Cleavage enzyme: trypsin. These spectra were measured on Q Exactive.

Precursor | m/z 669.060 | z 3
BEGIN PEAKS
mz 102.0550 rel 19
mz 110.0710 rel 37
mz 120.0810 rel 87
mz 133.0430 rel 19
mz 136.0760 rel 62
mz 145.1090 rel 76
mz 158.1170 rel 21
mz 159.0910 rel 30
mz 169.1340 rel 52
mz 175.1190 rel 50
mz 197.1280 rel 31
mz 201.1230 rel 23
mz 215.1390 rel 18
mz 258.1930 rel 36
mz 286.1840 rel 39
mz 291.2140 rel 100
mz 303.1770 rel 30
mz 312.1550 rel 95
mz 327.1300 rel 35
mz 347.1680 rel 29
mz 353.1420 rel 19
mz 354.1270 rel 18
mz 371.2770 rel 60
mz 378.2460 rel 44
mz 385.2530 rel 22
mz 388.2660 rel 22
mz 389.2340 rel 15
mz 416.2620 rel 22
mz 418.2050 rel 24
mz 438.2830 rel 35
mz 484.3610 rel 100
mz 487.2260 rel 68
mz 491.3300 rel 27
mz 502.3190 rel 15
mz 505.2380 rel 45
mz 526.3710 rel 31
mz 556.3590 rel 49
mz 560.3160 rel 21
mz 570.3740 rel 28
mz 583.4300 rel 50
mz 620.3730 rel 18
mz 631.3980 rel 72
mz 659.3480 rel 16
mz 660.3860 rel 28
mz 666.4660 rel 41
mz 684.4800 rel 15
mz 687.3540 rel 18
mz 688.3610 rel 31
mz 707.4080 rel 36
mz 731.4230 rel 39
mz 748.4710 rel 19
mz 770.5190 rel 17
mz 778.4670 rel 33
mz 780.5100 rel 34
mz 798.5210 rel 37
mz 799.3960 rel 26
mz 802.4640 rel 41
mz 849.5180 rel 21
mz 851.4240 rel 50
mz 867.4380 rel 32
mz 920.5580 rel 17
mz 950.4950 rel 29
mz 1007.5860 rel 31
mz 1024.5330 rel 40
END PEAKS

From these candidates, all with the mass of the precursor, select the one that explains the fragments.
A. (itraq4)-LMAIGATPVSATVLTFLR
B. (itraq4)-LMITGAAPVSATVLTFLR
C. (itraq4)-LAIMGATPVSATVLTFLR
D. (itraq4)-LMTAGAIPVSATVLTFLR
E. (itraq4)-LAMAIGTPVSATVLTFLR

The answer is (itraq4)-LMITGAAPVSATVLTFLR, option B. Matched b and y fragment ions: 8 for A, 11 for B, 7 for C, 8 for D and 7 for E.

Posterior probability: 0.99
Fragment ions:
120.0810 → imm. F
145.1090 → cleaved tag
631.3980 → y5-H2O
175.1190 → y1
802.4640 → b7
731.4230 → b6
258.1930 → b1
1007.5860 → y9
660.3860 → b5
416.2620 → y7-H2O(2+)
849.5180 → y7
748.4710 → y6
920.5580 → y8
502.3190 → b3
389.2340 → b2